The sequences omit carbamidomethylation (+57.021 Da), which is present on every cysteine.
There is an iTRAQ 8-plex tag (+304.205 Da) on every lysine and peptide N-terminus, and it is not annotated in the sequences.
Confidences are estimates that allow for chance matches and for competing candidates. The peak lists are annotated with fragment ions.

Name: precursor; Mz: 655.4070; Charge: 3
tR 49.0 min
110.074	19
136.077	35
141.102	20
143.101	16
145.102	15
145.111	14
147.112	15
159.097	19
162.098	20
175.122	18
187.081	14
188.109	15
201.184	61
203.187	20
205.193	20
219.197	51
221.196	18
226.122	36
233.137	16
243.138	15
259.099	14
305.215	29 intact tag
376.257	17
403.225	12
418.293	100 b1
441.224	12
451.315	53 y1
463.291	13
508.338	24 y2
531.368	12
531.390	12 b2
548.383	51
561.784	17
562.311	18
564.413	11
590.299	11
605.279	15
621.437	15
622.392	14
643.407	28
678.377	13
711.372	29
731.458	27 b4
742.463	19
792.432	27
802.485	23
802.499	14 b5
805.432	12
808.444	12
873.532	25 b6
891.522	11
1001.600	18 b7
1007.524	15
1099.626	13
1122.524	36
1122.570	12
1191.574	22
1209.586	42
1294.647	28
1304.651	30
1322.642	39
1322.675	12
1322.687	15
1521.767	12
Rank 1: LLAEAAQVGSVIGK
Estimated confidence: firm, 99%
Monoisotopic mass: 1963.1927 Da; Precursor error: +3.3 ppm; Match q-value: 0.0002; Observed mass: 1963.199 Da; Residues whose order the peaks leave open: A3-E4, V8-I12

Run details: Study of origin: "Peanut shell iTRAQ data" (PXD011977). The biological material was derived from Arachis hypogaea. The proteins had been digested by trypsin. Measured on TripleTOF 5600.